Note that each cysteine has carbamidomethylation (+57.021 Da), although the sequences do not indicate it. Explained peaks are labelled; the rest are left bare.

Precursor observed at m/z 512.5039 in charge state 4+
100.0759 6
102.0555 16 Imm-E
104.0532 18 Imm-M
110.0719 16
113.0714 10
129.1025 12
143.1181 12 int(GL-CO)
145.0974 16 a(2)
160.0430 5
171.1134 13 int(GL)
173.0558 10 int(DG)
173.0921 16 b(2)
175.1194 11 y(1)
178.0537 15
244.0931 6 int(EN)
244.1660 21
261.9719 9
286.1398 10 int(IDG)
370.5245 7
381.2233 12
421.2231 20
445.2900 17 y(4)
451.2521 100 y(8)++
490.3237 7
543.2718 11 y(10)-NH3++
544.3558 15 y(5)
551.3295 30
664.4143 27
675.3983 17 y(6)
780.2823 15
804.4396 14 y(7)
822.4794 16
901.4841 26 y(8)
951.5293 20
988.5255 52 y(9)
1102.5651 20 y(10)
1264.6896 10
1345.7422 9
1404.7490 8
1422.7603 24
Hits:
1. ATIDGLENMNSPEMVAAKR | 99%
Mods: none
Molecular formula: C84H143N25O30S2
Calculated monoisotopic mass: 2045.9874 Da
Precursor mass error: -0.4 ppm
Explained intensity: 57%
Cleavages seen: 9 of 18
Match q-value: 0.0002
Protein: Small ribosomal subunit protein uS5 (rpsE, P0A7W3)
Measured neutral mass: 2045.986 Da

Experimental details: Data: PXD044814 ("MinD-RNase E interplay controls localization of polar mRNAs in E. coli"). Sample from Escherichia coli. The study asks which proteins localize E. coli mRNAs to the cell poles. Polar transcripts tagged with MS2 binding sites, or an untagged binding-site control, were expressed in a minicell-producing strain. Proteins bound to MS2-GFP were pulled down from purified minicells with anti-GFP and identified by LC-MS/MS. Sample conditions: strain: chi1488 (minicell-producing); material: minicells (cell poles); extract: anti-GFP pull-down of MS2-GFP-bound RNA, on-bead tryptic digest. Proteolytic enzyme: trypsin. The data come from Q Exactive Plus. Peaks come from MaxQuant's processed lists, in which most multiply charged fragments are given as 1+.